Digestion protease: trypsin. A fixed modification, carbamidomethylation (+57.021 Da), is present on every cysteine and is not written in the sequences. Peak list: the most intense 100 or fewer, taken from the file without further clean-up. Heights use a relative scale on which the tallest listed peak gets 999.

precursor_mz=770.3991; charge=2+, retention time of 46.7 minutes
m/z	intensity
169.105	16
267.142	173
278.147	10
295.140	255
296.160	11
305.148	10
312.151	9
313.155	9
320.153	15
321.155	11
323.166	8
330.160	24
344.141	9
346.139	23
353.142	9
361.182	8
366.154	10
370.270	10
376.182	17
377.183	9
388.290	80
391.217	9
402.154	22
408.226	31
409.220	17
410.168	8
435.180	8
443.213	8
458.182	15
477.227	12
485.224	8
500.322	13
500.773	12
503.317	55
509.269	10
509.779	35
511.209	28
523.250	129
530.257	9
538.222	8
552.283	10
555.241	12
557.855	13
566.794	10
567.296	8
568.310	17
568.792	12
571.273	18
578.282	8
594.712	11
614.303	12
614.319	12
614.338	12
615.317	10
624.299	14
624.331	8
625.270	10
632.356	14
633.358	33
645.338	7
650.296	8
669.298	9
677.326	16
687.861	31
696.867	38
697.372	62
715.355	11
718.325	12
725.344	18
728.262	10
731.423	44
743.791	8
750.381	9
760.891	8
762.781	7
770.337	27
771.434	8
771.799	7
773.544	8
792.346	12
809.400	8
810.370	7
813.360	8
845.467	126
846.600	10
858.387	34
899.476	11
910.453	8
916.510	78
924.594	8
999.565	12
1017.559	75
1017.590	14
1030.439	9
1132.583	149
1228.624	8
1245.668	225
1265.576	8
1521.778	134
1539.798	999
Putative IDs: unidentified